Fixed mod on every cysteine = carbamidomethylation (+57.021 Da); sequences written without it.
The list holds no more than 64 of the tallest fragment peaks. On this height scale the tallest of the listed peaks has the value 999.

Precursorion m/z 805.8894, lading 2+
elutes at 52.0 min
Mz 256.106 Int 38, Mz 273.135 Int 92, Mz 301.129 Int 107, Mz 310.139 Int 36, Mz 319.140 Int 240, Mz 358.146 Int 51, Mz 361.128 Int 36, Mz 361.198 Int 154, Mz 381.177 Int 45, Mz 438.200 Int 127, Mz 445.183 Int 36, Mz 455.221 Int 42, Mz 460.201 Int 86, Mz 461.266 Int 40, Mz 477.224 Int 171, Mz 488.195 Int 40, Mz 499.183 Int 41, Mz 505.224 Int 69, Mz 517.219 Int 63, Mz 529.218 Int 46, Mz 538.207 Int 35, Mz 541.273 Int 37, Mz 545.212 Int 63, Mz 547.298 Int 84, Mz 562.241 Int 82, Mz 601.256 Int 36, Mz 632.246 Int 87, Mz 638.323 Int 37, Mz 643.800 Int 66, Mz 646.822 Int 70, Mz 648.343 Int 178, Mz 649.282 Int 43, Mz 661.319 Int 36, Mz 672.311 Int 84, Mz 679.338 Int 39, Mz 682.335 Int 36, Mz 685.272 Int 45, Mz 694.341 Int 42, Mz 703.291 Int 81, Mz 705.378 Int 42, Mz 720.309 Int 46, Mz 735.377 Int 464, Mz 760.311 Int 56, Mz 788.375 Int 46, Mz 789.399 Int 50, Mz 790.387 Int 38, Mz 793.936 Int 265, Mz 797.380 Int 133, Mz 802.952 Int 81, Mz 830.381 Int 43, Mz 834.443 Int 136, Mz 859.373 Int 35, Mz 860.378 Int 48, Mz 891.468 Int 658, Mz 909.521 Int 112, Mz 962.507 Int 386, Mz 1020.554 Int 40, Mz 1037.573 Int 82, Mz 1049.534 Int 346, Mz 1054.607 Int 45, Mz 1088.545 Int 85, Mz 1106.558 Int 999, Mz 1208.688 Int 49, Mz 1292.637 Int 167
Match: GFNWGSAGVSTSVWR [99%]
Elemental formula: C73H103N21O21; Calculated mass: 1609.7637 Da; Error: +0.3 ppm; Share of listed intensity explained: 68%; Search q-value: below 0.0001; Stretches of unproven order: G1-N3, S12-V13, W14-R15
Matched peaks: b3-H2O 301.13; b3 319.14; y2 361.20; int(NWGS) 445.18; a4 477.22; b4-NH3 488.20; b4 505.22; b5-NH3 545.21; y4 547.30; b5 562.24; b6-NH3 632.25; y12++ 646.82; y5 648.34; b7 720.31; y6 735.38; b8-NH3 760.31; parent-NH3++ 797.38; y7 834.44; b9-NH3 859.37; y8 891.47; y9 962.51; y10 1049.53; y11-H2O 1088.55; y11 1106.56; y12 1292.64

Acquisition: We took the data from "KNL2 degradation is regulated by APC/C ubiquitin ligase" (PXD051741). Sample organism: Arabidopsis thaliana. Sample details: extract: IgG bead affinity purification, in-gel tryptic digest. The protease used was trypsin. The instrument was maXis.